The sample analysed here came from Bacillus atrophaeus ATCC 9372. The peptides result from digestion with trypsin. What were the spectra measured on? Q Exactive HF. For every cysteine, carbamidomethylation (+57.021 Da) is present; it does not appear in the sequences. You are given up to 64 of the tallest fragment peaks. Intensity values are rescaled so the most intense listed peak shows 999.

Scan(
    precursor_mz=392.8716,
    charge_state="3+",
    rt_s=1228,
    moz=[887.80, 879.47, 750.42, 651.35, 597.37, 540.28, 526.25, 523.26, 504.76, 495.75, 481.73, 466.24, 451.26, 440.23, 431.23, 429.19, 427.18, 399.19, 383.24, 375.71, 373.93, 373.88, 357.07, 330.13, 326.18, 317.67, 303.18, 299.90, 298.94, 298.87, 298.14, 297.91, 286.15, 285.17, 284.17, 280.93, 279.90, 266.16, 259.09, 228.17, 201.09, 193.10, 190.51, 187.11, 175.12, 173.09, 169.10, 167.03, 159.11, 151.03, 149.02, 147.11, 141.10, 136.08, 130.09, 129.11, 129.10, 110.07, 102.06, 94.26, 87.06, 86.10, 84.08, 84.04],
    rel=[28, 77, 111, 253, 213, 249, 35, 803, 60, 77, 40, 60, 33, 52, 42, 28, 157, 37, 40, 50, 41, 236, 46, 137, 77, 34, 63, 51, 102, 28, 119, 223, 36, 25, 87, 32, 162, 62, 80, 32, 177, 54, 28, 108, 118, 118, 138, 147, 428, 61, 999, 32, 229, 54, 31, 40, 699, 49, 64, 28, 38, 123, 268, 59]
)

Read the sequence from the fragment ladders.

The neutral mass is 1175.593 Da for the 3+ precursor at m/z 392.8716.

y-ion series, C-terminus onward, starting at 19.018 (water plus a proton):
y1 175.12: +156.10 = R
y2 303.18: +128.06 = Q
y3 466.24: +163.06 = Y
y4 523.26: +57.02 = G
y5 651.35: +128.09 = K
y6 750.42: +99.07 = V
y7 879.47: +129.05 = E
Whole peptide (MH+) minus the last y ion: 297.13 = an open gap

The b ions, taken from the N-terminus, build up from a proton (1.007):
b2 169.10: +168.09 = a gap (could be A + P, in either order)
b3 298.14: +129.04 = E
b4 427.18: +129.04 = E
b5 526.25: +99.07 = V

From these steps alone: [gap 168.09]EEVKGYQR.

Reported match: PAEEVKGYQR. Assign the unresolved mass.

168.09: PA, 168.090 by calculation
Total: 1175.593 Da calculated, 1175.593 Da from the precursor.

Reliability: confident
Peak identities: 84.04 immonium E-18; 84.08 immonium K-17; 102.06 immonium E; 129.11 immonium R; 136.08 immonium Y; 141.10 a2; 169.10 b2; 175.12 y1; 286.15 y2-17; 298.14 b3; 303.18 y2; 317.67 y5-17^2+; 326.18 y5^2+; 330.13 internal AEE; 375.71 y6^2+; 399.19 a4; 427.18 b4; 431.23 y7-18^2+; 440.23 y7^2+; 466.24 y3; 495.75 y8-18^2+; 504.76 y8^2+; 523.26 y4; 526.25 b5; 540.28 y9^2+; 651.35 y5; 750.42 y6; 879.47 y7